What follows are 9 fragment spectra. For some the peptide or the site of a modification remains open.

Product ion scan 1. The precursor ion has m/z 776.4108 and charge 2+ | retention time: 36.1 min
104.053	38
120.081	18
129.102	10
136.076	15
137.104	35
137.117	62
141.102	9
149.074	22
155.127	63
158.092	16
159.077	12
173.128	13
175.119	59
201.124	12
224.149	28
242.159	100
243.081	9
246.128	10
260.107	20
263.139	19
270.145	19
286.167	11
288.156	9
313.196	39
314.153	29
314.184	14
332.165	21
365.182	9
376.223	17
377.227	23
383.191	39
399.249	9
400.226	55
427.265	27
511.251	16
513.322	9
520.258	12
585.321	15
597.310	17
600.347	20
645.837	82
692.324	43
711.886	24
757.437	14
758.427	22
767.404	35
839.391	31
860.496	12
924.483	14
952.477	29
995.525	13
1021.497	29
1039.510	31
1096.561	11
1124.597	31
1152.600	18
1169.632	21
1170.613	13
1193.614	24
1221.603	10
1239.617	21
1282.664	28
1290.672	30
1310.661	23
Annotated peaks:
  155.127 y1 +K(+8)
  242.159 y2 +S
  313.196 y3 +A
  400.226 y4 +S
  600.347 y6 +SI
  860.496 y8 +FI
  1169.632 y11 +PPD
  585.321 y11 2+
  711.886 y13 2+ +SR(+10)
  383.191 b3 +ESR(+10)
  692.324 b6 +PPD
  839.391 b7 +F
  952.477 b8 +I
  1039.510 b9 +S
  520.258 b9 2+
  1152.600 b10 +I
  1239.617 b11 +S
  1310.661 b12 +A
  137.117 y1-H2O
  224.149 y2-H2O
  365.182 b3-H2O
  1021.497 b9-H2O
  511.251 b9-H2O 2+
  1221.603 b11-H2O
  924.483 a8
  1124.597 a10
  1282.664 a12
  767.404 precursor-H2O 2+
  159.077 int(SA)
  173.128 int(IS-CO)
  201.124 int(IS)
  270.145 int(SIS-H2O)
  288.156 int(SIS)
  120.081 immonium F
Leading candidate: ESR(+10)PPDFISISASK(+8)
Confidence: almost certain, 99%
Precursor error: +0.7 ppm; Share of listed intensity explained: 59%; Protein: HMG box transcription factor BBX (BBX, Q8WY36); Neutral mass: 1550.807 Da; Order not fixed by the main ion series: S2-R3, P4-D6

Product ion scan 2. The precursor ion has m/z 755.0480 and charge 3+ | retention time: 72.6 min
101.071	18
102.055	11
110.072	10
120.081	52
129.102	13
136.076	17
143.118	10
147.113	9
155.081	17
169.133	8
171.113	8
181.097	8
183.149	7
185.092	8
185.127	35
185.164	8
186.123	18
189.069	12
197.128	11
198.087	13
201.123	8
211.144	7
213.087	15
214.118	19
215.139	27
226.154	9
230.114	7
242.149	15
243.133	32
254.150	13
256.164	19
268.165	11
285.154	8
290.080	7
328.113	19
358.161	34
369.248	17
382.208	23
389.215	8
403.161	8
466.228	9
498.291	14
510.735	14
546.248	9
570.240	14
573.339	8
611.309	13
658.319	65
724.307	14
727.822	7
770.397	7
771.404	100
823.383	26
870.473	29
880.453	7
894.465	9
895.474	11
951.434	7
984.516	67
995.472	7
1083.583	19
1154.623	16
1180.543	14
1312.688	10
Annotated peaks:
  185.127 y1 +R(+10)
  256.164 y2 +A
  369.248 y3 +L
  498.291 y4 +E
  658.319 y5 +C(cam)
  771.404 y6 +I
  870.473 y7 +V
  984.516 y8 +N
  1083.583 y9 +V
  1154.623 y10 +A
  1312.688 y12 +SA
  243.133 b2 +LE
  358.161 b3 +D
  570.240 b5 +PD
  724.307 b7 +PG
  823.383 b8 +V
  951.434 b9 +Q
  1180.543 b12 +SAA
  215.139 a2
  143.118 int(AV-CO)
  155.081 int(PG)
  171.113 int(AV)
  185.092 int(DP-CO)
  186.123 int(VN-CO)
  213.087 int(DP)
  214.118 int(VN)
  230.114 int(SAA)
  242.149 int(AAV)
  254.150 int(PGV)
  285.154 int(GVQ)
  290.080 int(C(cam)E)
  328.113 int(DPD)
  382.208 int(PGVQ)
  403.161 int(IC(cam)E)
  466.228 int(PDPGV)
  101.071 immonium Q
  102.055 immonium E
Leading candidate: LEDPDPGVQSAAVNVIC(cam)ELAR(+10)
Confidence: almost certain, 99%
Precursor error: +1.4 ppm; Share of listed intensity explained: 72%; Protein: AP-3 complex subunit delta-1 (AP3D1, O14617); Neutral mass: 2262.122 Da; Order not fixed by the main ion series: L1-E2, P4-D5, P6-G7, S10-A11

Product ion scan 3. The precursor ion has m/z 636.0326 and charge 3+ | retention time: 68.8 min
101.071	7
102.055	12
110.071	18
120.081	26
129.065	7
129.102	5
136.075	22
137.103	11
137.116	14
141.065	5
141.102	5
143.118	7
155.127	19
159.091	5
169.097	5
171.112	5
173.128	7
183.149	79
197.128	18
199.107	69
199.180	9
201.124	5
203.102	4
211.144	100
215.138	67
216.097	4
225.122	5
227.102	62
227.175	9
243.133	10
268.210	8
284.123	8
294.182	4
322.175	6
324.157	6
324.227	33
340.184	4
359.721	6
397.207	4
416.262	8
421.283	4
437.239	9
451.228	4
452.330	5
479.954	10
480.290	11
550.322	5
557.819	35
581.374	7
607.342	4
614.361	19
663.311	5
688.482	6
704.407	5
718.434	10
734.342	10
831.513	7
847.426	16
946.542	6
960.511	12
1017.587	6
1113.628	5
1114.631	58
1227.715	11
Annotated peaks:
  155.127 y1 +K(+8)
  268.210 y2 +L
  452.330 y4 +AL
  581.374 y5 +E
  718.434 y6 +H
  359.721 y6 2+
  831.513 y7 +L
  416.262 y7 2+
  946.542 y8 +D
  1017.587 y9 +A
  1114.631 y10 +P
  557.819 y10 2+
  1227.715 y11 +L
  614.361 y11 2+
  243.133 b2 +EL
  340.184 b3 +P
  137.116 y1-H2O
  225.122 b2-H2O
  322.175 b3-H2O
  102.055 a1
  215.138 a2
  284.123 int(PAD)
  324.157 int(PEP)
  324.227 int(PIL)
  397.207 int(LPAD)
  421.283 int(PILP)
  437.239 int(LPEP)
  451.228 int(LHEA)
  550.322 int(PEPIL)
  607.342 int(PILPAD)
  663.311 int(PADLHE)
  110.071 immonium H
Leading candidate: ELPEPILPADLHEALLK(+8)
Confidence: almost certain, 99%
Precursor error: +3.0 ppm; Share of listed intensity explained: 43%; Neutral mass: 1905.076 Da; Order not fixed by the main ion series: E1-L2, E4-I6, A14-L15

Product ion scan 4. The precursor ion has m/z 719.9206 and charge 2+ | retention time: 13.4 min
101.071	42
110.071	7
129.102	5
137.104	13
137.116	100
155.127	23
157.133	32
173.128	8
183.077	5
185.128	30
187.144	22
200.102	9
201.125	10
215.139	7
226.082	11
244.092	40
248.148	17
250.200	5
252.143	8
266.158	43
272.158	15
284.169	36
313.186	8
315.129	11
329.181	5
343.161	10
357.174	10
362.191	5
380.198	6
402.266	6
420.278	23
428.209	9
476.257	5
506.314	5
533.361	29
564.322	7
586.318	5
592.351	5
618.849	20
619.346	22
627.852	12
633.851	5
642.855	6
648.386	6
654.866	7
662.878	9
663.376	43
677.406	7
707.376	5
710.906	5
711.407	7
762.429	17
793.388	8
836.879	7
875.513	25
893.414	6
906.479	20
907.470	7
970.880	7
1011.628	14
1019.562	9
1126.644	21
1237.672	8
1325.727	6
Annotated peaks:
  155.127 y1 +K(+8)
  284.169 y2 +E
  420.278 y3 +K(+8)
  533.361 y4 +I
  648.386 y5 +D
  762.429 y6 +N
  875.513 y7 +L
  1011.628 y8 +K(+8)
  506.314 y8 2+
  1126.644 y9 +D
  627.852 y10 2+ +Q
  663.376 y11 2+ +A
  185.128 b2 +IA
  313.186 b3 +Q
  428.209 b4 +D
  564.322 b5 +K(+8)
  677.406 b6 +L
  906.479 b8 +ND
  1019.562 b9 +I
  642.855 b11 2+ +K(+8)E
  137.116 y1-H2O
  266.158 y2-H2O
  402.266 y3-H2O
  1237.672 y10-NH3
  618.849 y10-H2O 2+
  619.346 y10-NH3 2+
  654.866 y11-NH3 2+
  633.851 b11-H2O 2+
  157.133 a2
  710.906 precursor-H2O 2+
  711.407 precursor-NH3 2+
  200.102 int(AQ)
  244.092 int(QD)
  250.200 int(K(+8)L)
  252.143 int(DK(+8))
  315.129 int(AQD)
  343.161 int(LND)
  380.198 int(QDK(+8))
  101.071 immonium Q
Leading candidate: IAQDK(+8)LNDIK(+8)EK(+8)
Confidence: almost certain, 99%
Precursor error: +0.9 ppm; Share of listed intensity explained: 78%; Protein: DNA repair protein RAD50 (RAD50, Q92878); Neutral mass: 1437.827 Da; Order not fixed by the main ion series: none

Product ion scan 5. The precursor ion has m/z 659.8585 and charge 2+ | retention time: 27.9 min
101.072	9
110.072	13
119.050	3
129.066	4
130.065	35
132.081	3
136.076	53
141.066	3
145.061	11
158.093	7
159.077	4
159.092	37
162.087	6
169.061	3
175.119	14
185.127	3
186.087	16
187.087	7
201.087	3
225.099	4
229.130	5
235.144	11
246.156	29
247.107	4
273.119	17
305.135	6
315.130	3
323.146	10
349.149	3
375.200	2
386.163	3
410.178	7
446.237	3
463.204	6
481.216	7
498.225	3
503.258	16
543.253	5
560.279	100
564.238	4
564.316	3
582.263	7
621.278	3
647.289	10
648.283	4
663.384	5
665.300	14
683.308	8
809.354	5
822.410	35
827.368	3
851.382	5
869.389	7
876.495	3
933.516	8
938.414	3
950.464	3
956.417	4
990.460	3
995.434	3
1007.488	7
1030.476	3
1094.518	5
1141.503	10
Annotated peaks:
  185.127 y1 +R(+10)
  564.316 y4 +HIE
  663.384 y5 +V
  876.495 y7 +NV
  933.516 y8 +G
  159.077 b2 +TG
  273.119 b3 +N
  141.066 b2-H2O
  110.072 immonium H
Leading candidate: TGNLGNVVHIER(+10)
Confidence: more likely than not, 70%
Neutral mass: 1317.702 Da

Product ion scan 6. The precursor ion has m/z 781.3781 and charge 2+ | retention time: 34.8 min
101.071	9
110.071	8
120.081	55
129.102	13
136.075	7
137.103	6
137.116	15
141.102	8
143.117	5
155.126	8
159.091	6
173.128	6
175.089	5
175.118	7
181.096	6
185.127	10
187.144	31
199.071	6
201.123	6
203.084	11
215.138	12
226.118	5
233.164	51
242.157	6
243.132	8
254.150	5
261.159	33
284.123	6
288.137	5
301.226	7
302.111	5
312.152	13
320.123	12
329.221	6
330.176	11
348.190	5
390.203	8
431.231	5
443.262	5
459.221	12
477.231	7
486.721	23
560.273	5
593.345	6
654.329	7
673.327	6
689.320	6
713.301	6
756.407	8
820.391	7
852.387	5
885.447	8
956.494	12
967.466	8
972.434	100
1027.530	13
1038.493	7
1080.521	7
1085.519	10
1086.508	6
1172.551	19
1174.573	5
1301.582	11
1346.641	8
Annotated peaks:
  175.118 y1 +R
  431.231 y3 +QQ
  560.273 y4 +E
  689.320 y5 +E
  972.434 y7 +PE(cam)
  486.721 y7 2+
  1085.519 y8 +L
  1172.551 y9 +S
  1301.582 y10 +E
  261.159 b2 +FL
  390.203 b3 +E
  477.231 b4 +S
  459.221 b4-H2O
  233.164 a2
  173.128 int(SL-CO)
  201.123 int(SL)
  215.138 int(LE-CO)
  243.132 int(LE)
  284.123 int(PE(cam))
  101.071 immonium Q
  120.081 immonium F
Leading candidate: FLESLPE(cam)EEQQR
Confidence: more likely than not, 70%
Neutral mass: 1560.742 Da

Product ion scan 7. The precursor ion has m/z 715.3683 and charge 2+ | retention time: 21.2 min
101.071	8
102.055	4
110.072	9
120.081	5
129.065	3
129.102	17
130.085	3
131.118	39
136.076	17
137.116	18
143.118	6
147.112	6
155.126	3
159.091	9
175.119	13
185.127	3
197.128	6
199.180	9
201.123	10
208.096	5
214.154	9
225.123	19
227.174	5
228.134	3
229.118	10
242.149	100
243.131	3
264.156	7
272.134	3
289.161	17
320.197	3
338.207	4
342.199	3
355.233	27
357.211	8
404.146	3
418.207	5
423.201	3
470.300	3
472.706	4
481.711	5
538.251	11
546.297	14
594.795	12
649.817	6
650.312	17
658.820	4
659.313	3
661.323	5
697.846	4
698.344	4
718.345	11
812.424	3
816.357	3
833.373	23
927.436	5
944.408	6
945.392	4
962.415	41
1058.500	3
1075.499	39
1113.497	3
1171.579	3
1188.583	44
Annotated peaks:
  175.119 y1 +R
  289.161 y2 +N
  418.207 y3 +E
  546.297 y4 +K
  718.345 y5 +D(cam)
  833.373 y6 +D
  962.415 y7 +E
  481.711 y7 2+
  1075.499 y8 +L
  538.251 y8 2+
  1188.583 y9 +L
  594.795 y9 2+
  658.820 y10 2+ +Q
  242.149 b2 +LQ
  355.233 b3 +L
  272.134 y2-NH3
  944.408 y7-H2O
  945.392 y7-NH3
  472.706 y7-H2O 2+
  649.817 y10-H2O 2+
  650.312 y10-NH3 2+
  225.123 b2-NH3
  338.207 b3-NH3
  214.154 a2
  199.180 int(LL-CO)
  227.174 int(LL)
  243.131 int(LE)
  101.071 immonium Q
  102.055 immonium E
Leading candidate: LQLLEDD(cam)KENR
Confidence: about even, 40%
Alternative assignments: LQLLED(cam)DKENR (less likely, 35%)
Neutral mass: 1428.722 Da

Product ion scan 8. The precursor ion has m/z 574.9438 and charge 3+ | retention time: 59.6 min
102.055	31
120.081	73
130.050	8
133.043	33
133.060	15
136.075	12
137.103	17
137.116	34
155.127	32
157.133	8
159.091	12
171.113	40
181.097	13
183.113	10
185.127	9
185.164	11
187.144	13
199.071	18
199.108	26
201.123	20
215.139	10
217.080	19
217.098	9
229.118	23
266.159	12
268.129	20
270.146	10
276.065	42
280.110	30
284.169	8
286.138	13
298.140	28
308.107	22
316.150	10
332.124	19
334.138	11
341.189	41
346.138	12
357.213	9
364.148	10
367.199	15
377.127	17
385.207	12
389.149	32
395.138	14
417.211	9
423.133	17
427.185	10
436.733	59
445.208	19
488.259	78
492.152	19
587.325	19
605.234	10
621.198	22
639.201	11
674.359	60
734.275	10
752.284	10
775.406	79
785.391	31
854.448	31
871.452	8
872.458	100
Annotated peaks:
  155.127 y1 +K(+8)
  284.169 y2 +E
  341.189 y3 +G
  488.259 y4 +F
  587.325 y5 +V
  674.359 y6 +S
  775.406 y7 +T
  872.458 y8 +P
  436.733 y8 2+
  229.118 b2 +ID
  389.149 b3 +C(cam)
  752.284 b6 +FSE
  137.116 y1-H2O
  266.159 y2-H2O
  854.448 y8-H2O
  605.234 b5-H2O
  734.275 b6-H2O
  201.123 a2
  171.113 int(PT-CO)
  181.097 int(PT-H2O)
  199.071 int(SE-H2O)
  199.108 int(PT)
  217.080 int(SE)
  268.129 int(PTS-H2O)
  276.065 int(DC(cam))
  280.110 int(C(cam)F-CO)
  286.138 int(PTS)
  298.140 int(SEV-H2O)
  308.107 int(C(cam)F)
  316.150 int(SEV)
  334.138 int(FGE)
  346.138 int(FSE-H2O)
  364.148 int(FSE)
  377.127 int(C(cam)FS-H2O)
  385.207 int(VPTS)
  395.138 int(C(cam)FS)
  423.133 int(DC(cam)F)
  102.055 immonium E
  120.081 immonium F
  133.043 immonium C(cam)
Leading candidate: IDC(cam)FSEVPTSVFGEK(+8)
Confidence: almost certain, 99%
Precursor error: +2.0 ppm; Share of listed intensity explained: 79%; Protein: Nucleolar protein 56 (NOP56, O00567); Neutral mass: 1721.810 Da; Order not fixed by the main ion series: I1-D2, F4-E6

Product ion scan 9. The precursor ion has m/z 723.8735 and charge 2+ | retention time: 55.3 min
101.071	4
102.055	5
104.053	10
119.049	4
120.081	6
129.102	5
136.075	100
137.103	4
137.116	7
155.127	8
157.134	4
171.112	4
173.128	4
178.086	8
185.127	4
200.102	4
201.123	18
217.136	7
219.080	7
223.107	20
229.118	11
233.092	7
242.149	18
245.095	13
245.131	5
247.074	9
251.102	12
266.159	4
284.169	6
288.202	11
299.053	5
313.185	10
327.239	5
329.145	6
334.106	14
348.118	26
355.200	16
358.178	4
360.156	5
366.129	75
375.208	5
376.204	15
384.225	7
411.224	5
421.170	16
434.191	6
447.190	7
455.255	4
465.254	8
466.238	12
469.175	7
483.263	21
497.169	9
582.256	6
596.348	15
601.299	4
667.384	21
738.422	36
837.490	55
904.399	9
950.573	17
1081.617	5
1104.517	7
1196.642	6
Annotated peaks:
  155.127 y1 +K(+8)
  284.169 y2 +E
  483.263 y4 +QA
  596.348 y5 +I
  667.384 y6 +A
  738.422 y7 +A
  837.490 y8 +V
  950.573 y9 +I
  1081.617 y10 +M
  1196.642 y11 +D
  251.102 b2 +YS
  366.129 b3 +D
  497.169 b4 +M
  137.116 y1-H2O
  266.159 y2-H2O
  465.254 y4-H2O
  466.238 y4-NH3
  233.092 b2-H2O
  348.118 b3-H2O
  223.107 a2
  469.175 a4
  157.134 int(AI-CO)
  171.112 int(VA)
  185.127 int(AI)
  200.102 int(QA)
  217.136 int(MI-CO)
  219.080 int(DM-CO)
  242.149 int(IQ)
  245.131 int(MI)
  247.074 int(DM)
  313.185 int(AIQ)
  329.145 int(QAE)
  334.106 int(SDM)
  360.156 int(DMI)
  384.225 int(AAIQ)
  447.190 int(SDMI)
  101.071 immonium Q
  102.055 immonium E
  104.053 immonium M
  136.075 immonium Y
Leading candidate: YSDMIVAAIQAEK(+8)
Confidence: almost certain, 99%
Precursor error: +0.6 ppm; Share of listed intensity explained: 76%; Protein: Histone H1.0 (H1-0, P07305); Neutral mass: 1445.732 Da; Order not fixed by the main ion series: Y1-S2, Q10-A11

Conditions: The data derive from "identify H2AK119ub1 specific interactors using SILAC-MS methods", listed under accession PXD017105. Species: Homo sapiens. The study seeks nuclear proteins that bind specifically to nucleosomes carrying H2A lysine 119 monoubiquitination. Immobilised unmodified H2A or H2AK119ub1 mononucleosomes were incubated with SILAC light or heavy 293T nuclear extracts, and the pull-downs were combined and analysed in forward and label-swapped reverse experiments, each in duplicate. Sample conditions: strain: HEK293T; material: nuclear extract pull-down; extract: mononucleosome pull-down, in-gel digest; bait: H2AK119ub1 mononucleosome and unmodified H2A mononucleosome mixed. Enzyme used for proteolysis: trypsin. MS instrument: Q Exactive | fragmentation: HCD.